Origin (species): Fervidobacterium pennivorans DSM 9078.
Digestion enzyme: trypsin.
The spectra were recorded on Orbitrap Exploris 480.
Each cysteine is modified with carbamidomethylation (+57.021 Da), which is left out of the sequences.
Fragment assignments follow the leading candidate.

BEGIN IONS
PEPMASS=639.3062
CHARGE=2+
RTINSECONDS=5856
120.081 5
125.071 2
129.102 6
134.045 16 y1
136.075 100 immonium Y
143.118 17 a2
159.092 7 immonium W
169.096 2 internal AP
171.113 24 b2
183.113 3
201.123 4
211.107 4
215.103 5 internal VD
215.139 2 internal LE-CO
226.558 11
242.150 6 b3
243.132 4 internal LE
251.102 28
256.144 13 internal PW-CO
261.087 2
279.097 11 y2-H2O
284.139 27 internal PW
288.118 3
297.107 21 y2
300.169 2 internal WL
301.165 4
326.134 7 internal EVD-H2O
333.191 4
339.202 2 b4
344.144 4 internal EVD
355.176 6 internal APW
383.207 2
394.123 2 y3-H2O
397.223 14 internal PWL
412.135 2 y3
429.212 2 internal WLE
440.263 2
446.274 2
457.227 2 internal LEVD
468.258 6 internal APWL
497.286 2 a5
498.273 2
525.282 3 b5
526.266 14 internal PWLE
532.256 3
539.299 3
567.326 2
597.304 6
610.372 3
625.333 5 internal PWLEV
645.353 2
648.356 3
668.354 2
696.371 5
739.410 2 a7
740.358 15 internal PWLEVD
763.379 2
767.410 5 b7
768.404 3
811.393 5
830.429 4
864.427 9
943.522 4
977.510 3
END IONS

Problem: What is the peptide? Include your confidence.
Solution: AVAPWLEVDYD [high]